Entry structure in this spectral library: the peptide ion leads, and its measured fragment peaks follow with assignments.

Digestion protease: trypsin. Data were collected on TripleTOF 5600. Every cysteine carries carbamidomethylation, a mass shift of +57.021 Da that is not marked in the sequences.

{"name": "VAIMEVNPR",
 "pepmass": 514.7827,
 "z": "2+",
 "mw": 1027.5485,
 "peak_list": [[1028.546, 44], [929.479, 128, "y8"], [859.412, 25], [858.459, 37], [858.452, 325, "y7"], [745.360, 1000, "y6"], [615.340, 78], [614.326, 650, "y5"], [596.317, 43, "y5-H2O"], [544.274, 28, "b5"], [485.284, 350, "y4"], [460.725, 21], [431.192, 21], [387.229, 18], [386.214, 102, "y3"], [374.174, 21, "internal IME"], [369.182, 49, "y3-NH3"], [360.156, 28], [352.163, 35], [335.138, 53], [284.198, 100, "b3"], [272.173, 174, "y2"], [261.093, 120, "internal ME"], [255.147, 217, "y2-NH3"], [245.133, 53, "internal IM"], [239.176, 57], [233.100, 81], [217.137, 139, "internal IM-CO"], [175.122, 46, "y1"], [171.115, 141, "b2"], [169.136, 64], [157.137, 35], [143.118, 120, "a2"], [140.086, 35], [115.089, 35], [112.088, 35, "Imm-R-NH3"]]}
Confidence: confident

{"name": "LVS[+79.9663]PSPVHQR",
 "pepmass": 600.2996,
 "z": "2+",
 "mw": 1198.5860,
 "peak_list": [[1199.602, 1000, "precursor"], [987.438, 26, "y8"], [956.464, 62], [938.420, 26], [918.457, 35], [910.395, 35], [897.418, 35, "b8"], [890.459, 97], [889.467, 507, "y8-H3PO4"], [889.457, 53], [873.419, 70], [845.433, 62], [830.420, 53], [820.439, 712, "y7"], [802.408, 176], [784.398, 70], [774.407, 88], [747.369, 248], [733.367, 86], [723.392, 255, "y6"], [715.376, 115], [650.326, 80], [636.351, 752, "y5"], [568.613, 97], [568.287, 360], [551.811, 907], [551.319, 598, "precursor-H3PO4²⁺"], [549.277, 211], [539.307, 99, "y4"], [462.247, 105, "internal PVHQ"], [445.739, 28], [440.239, 333, "y3"], [410.718, 114, "y7²⁺"], [386.213, 176], [380.164, 202, "b3"], [374.202, 88], [318.687, 158, "y5²⁺"], [303.180, 203, "y2"], [282.181, 176, "b3-H3PO4"], [266.149, 97], [254.116, 203], [224.106, 123], [195.076, 70], [185.173, 264], [185.094, 53, "internal PS"], [175.120, 127, "y1"], [169.135, 70], [167.079, 194], [157.098, 70, "internal PS-CO"], [110.067, 79]]}
Confidence: confident

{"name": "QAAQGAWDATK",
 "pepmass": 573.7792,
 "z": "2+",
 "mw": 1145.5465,
 "peak_list": [[1776.714, 26], [1267.695, 25], [1225.348, 25], [1222.623, 25], [1193.587, 25], [1144.447, 25], [1128.538, 964], [1069.444, 25], [1058.513, 49], [1018.503, 140, "y10"], [1001.463, 49, "y10-NH3"], [982.478, 73], [947.462, 255, "y9"], [947.383, 74], [946.844, 49], [916.486, 49], [882.398, 25], [881.409, 145], [877.430, 73], [876.398, 98], [859.391, 392, "y8-NH3"], [811.359, 221], [810.349, 173, "b8-H2O"], [794.329, 73], [749.342, 124], [748.367, 1000, "y7"], [695.313, 73, "b7-H2O"], [691.327, 236], [629.252, 73], [620.297, 574, "y5"], [611.267, 73], [602.260, 73], [541.206, 184], [520.211, 98], [509.250, 221, "b6-H2O"], [456.195, 122], [439.197, 294, "b5-NH3"], [438.203, 147, "b5-H2O"], [434.218, 361, "y4"], [421.186, 147], [382.169, 196, "b4-NH3"], [381.186, 147, "b4-H2O"], [373.158, 196], [319.196, 368, "y3"], [302.120, 172], [271.140, 385, "b3"], [257.127, 172], [254.113, 271, "b3-NH3"], [253.130, 122, "b3-H2O"], [248.161, 270, "y2"], [230.153, 122, "y2-H2O"], [226.118, 147], [200.103, 270, "b2"], [187.077, 147], [182.102, 122], [172.112, 122], [159.092, 245, "Imm-W"], [155.080, 147], [154.100, 271], [130.088, 222, "y1-NH3"], [129.102, 148, "y1-H2O"], [110.065, 122]]}
Confidence: confident

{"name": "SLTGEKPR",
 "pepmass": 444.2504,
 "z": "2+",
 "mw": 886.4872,
 "peak_list": [[687.378, 1000, "y6"], [669.364, 51, "y6-H2O"], [652.342, 20], [644.358, 30], [586.327, 571, "y5"], [569.291, 50], [529.308, 100, "y4"], [435.243, 130, "precursor-H2O²⁺"], [400.731, 40, "y7²⁺"], [400.265, 277, "y3"], [383.221, 30], [364.247, 41], [349.182, 30], [346.010, 40], [344.189, 143, "y6²⁺"], [293.668, 60, "y5²⁺"], [272.173, 201, "y2"], [255.147, 175, "y2-NH3"], [240.135, 160], [212.141, 80], [201.120, 140, "b2"], [175.122, 81, "y1"], [173.128, 890, "a2"], [163.061, 50], [159.076, 40, "internal TG"], [145.043, 30], [129.104, 570], [128.107, 100], [126.093, 30]]}
Confidence: confident